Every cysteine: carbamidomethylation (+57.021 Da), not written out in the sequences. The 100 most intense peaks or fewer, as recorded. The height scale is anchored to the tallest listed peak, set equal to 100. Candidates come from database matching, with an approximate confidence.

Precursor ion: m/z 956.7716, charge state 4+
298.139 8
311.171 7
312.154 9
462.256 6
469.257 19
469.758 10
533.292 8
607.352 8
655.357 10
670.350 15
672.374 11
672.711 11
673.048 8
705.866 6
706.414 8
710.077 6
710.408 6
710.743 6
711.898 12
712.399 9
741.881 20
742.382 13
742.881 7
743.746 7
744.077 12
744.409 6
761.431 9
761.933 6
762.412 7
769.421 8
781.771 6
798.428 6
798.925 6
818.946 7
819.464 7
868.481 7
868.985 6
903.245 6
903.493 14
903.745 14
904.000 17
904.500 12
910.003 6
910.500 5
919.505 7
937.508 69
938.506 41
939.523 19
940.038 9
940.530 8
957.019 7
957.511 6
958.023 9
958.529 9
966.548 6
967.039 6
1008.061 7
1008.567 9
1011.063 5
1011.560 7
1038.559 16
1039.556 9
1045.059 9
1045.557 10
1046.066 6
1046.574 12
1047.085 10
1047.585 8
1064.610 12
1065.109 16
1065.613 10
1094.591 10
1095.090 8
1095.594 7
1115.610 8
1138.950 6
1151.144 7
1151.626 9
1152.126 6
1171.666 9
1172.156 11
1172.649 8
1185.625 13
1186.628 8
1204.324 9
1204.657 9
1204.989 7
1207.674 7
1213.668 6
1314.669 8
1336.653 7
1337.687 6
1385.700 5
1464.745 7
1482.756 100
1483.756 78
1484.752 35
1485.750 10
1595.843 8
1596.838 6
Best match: VDPVNFKLLSHCLLVTLAAHLPAEFTPAVHASLDK
Confidence: secure
Calculated monoisotopic mass: 3823.0495 Da | Precursor error: +2.0 ppm | Intensity explained: 68% | Backbone bonds with an ion: 19 of 34 | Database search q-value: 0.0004
Marked peaks:
- 298.139: internal-PAE
- 311.171: internal-PVN
- 312.154: b3
- 462.256: y4
- 469.257: y9(2+)
- 469.758: y9(2+) isotope
- 533.292: y5
- 670.350: y6
- 705.866: b12(2+)
- 741.881: y14(2+)
- 742.382: y14(2+) isotope
- 742.881: y14(2+) 2nd isotope
- 743.746: b20(3+)
- 744.077: b20(3+) isotope
- 744.409: b20(3+) 2nd isotope
- 762.412: b13(2+)
- 769.421: y7
- 798.428: y15(2+)
- 798.925: y15(2+) isotope
- 818.946: b14(2+)
- 868.481: b15(2+)
- 868.985: b15(2+) isotope
- 903.245: y33(4+)
- 903.493: y33(4+) isotope
- 903.745: y33(4+) 2nd isotope
- 904.000: y33(4+) 3rd isotope
- 910.003: b16-H2O(2+)
- 910.500: b16-H2O(2+) isotope
- 919.505: y9-H2O
- 937.508: y9
- 938.506: y9 isotope
- 966.548: b17-H2O(2+)
- 1011.063: b18(2+)
- 1011.560: b18(2+) isotope
- 1038.559: y10
- 1039.556: y10 isotope
- 1045.059: y20(2+)
- 1045.557: y20(2+) isotope
- 1046.066: y20(2+) 2nd isotope
- 1046.574: b19(2+)
- 1094.591: y21(2+)
- 1095.090: y21(2+) isotope
- 1095.594: y21(2+) 2nd isotope
- 1151.144: y22(2+)
- 1171.666: b21(2+)
- 1185.625: y11
- 1186.628: y11 isotope
- 1207.674: y23(2+)
- 1314.669: y12
- 1385.700: y13
- 1464.745: y14-H2O
- 1482.756: y14
- 1483.756: y14 isotope
- 1484.752: y14 2nd isotope
- 1485.750: y14 3rd isotope
- 1595.843: y15
- 1596.838: y15 isotope

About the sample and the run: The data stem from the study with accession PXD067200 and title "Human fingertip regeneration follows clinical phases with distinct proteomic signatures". The sample comes from Homo sapiens. Experimental condition: material: wound fluid; clinical group: fingertip amputation wound; treatment: silicone finger cap. The digestion used trypsin. Which instrument? Q Exactive HF.